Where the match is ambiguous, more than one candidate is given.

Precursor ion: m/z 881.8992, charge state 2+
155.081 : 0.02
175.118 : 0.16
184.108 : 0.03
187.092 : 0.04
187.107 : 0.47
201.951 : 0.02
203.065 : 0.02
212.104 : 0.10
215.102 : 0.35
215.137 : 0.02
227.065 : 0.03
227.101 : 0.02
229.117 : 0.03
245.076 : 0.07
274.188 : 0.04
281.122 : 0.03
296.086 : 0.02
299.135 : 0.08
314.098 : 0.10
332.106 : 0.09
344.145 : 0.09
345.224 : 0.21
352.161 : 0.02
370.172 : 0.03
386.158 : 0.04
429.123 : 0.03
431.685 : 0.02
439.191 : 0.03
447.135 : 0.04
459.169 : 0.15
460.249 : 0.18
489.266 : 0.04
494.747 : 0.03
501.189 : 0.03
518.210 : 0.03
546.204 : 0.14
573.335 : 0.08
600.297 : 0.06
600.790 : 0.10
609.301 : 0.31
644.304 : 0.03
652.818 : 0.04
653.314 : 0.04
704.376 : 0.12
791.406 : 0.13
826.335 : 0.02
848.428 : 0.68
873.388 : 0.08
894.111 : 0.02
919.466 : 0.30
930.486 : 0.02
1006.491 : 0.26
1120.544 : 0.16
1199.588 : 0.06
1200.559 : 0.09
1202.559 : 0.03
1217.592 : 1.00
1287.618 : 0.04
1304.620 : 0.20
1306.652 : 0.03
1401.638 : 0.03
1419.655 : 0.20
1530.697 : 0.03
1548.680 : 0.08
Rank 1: DVEDSPNSAGSMIDAVR
Match probability: 0.99
Modifications: none
Molecular formula: C70H115N21O30S
Theoretical neutral mass: 1761.7839 Da
Precursor error: -0.1 ppm
Bonds covered: 15 of 16
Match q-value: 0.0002
Precursor neutral mass: 1761.784 Da
Specificity: one end was not made by the enzyme
Ions assigned:
mz,ion
1217.59,y12+
848.43,y8+
187.11,a2+
215.10,b2+
609.30,y12++
919.47,y9+
1006.49,y10+
345.22,y3+
1304.62,y13+
1419.66,y14+
460.25,y4+
1120.54,y11+
175.12,y1+
459.17,b4+
546.20,b5+
791.41,y7+
704.38,y6+
314.10,internal-EDS-H2O
212.10,internal-PN
600.79,y12-NH3++
332.11,internal-EDS
1200.56,y12-NH3+
344.15,b3+
873.39,p-NH3++
299.14,internal-SPN
573.34,y5+
1548.68,y15+
245.08,internal-ED
1199.59,y12-H2O+
600.30,y12-H2O++
274.19,y2+
653.31,y13++ isotope
652.82,y13++
1530.70,y15-H2O+
518.21,a5+
370.17,internal-PNSA
184.11,internal-PN-CO
229.12,internal-VE
227.07,internal-ED-H2O
1401.64,y14-H2O+
281.12,internal-SPN-H2O
644.30,y13-NH3++
494.75,y10-H2O++
203.07,internal-DS

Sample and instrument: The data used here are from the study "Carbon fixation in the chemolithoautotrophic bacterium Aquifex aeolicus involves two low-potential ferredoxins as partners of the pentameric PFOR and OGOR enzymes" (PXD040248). The sample is from Aquifex aeolicus. Sample conditions: strain: VF5; material: cells; medium: SME mineral medium with thiosulfate under H2/CO2; time: late exponential phase; extract: total protein extract (5% SDS), S-Trap digestion. Digestion protease: trypsin. MS instrument: Q Exactive | fragmentation: HCD.